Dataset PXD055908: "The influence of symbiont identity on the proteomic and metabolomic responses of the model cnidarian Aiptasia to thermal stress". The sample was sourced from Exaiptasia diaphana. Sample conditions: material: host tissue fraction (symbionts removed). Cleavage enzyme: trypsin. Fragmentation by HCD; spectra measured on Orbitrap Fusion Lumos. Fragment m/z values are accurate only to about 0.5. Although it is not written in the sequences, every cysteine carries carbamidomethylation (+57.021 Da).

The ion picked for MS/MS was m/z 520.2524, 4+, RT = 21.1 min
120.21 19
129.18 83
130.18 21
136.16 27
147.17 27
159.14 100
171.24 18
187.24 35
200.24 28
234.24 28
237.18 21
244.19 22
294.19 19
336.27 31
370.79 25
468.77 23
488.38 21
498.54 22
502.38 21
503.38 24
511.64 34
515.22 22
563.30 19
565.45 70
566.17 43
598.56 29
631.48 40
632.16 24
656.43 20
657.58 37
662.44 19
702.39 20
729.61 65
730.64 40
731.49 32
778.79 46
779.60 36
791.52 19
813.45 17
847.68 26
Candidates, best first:
  SVVVHVGEDDLGRGGHDDSK	90%
Precursor error: -0.9 ppm; Intensity explained: 43%; Backbone bonds with an ion: 7 of 19; Protein: Superoxide dismutase [Cu-Zn] (A0A913WXK9); Location: 113-132; Order not fixed by the main ion series: S1-V2, G7-D18
Peaks accounted for: a2 at 159.14 | y1-H2O at 129.18 | y16+++ at 565.45 | y14++ at 729.61 | y15++ at 778.79 | y18+++ at 631.48 | b2 at 187.24 | y17+++ at 598.56 | y2 at 234.24 | y1 at 147.17 | y16++ at 847.68